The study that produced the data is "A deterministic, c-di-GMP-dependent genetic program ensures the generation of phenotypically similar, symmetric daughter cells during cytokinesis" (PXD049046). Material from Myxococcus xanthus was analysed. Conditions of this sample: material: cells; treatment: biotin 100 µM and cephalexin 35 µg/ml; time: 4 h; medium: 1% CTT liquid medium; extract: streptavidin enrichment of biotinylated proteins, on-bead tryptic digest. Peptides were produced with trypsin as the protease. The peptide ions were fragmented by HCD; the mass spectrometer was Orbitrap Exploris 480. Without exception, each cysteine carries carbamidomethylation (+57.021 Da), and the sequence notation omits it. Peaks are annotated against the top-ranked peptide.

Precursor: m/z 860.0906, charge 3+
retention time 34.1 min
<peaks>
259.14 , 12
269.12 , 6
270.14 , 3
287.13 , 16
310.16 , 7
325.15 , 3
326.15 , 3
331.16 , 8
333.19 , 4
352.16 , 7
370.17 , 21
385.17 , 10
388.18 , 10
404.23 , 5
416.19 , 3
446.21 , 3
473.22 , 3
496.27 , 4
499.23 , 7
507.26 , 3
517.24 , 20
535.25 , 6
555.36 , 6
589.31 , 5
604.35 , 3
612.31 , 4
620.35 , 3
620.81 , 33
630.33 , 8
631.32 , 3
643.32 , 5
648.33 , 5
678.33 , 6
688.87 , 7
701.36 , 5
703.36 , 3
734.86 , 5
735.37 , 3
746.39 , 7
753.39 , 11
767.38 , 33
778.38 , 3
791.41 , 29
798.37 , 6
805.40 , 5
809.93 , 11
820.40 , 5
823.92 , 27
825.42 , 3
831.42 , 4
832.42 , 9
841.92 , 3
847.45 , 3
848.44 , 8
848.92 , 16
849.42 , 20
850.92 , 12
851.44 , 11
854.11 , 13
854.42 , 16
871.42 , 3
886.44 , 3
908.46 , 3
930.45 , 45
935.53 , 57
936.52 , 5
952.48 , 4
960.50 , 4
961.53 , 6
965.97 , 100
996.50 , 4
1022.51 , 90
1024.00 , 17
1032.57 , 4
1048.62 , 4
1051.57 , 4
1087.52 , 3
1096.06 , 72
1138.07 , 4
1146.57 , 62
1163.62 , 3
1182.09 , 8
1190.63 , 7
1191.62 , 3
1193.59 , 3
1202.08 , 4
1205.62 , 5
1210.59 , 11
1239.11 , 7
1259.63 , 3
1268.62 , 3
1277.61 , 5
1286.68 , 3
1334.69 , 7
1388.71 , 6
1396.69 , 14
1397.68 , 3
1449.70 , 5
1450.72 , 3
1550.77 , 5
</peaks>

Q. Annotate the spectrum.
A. y4 at 589.31 | y7 +APE at 886.44 | y8^2 +K(+226.08) at 620.81 | y9^2 +D at 678.33 | y10^2 +I at 734.86 | y11^2 +L at 791.41 | y12^2 +D at 848.92 | y13^2 +Y at 930.45 | y14^2 +A at 965.97 | y15^2 +L at 1022.51 | y16^2 +F at 1096.06 | y17^2 +T at 1146.57 | y18^2 +A at 1182.09 | y19^2 +G at 1210.59 | y20^2 +G at 1239.11 | b4 at 287.13 | b5 +T at 388.18 | b6 +F at 535.25 | b7 +L at 648.33 | b19^2 at 1138.07 | y6-NH3 at 798.37 | y10-H2O at 1450.72 | y16-NH3^2 at 1087.52 | y19-NH3^2 at 1202.08 | b4-H2O at 269.12 | b5-H2O at 370.17 | b6-H2O at 517.24 | b7-H2O at 630.33 | b8-H2O at 701.36 | b12-H2O at 1205.62 | b20-H2O^2 at 1193.59 | a4 at 259.14 | a6 at 507.26 | p-H2O^3 at 854.11 | p-NH3^3 at 854.42 | y12^2 iso1 at 849.42

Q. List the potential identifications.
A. TGGATFLAYDLIDK(+226.08)APEERER
Confidence: 0.90
Other candidates: nothing close

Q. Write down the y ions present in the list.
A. y4, y7, y8, y9, y10, y11, y12, y13, y14, y15, y16, y17, y18, y19 and y20.

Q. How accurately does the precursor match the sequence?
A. Referenced to the computed m/z of 860.0917, the error is -1.3 ppm.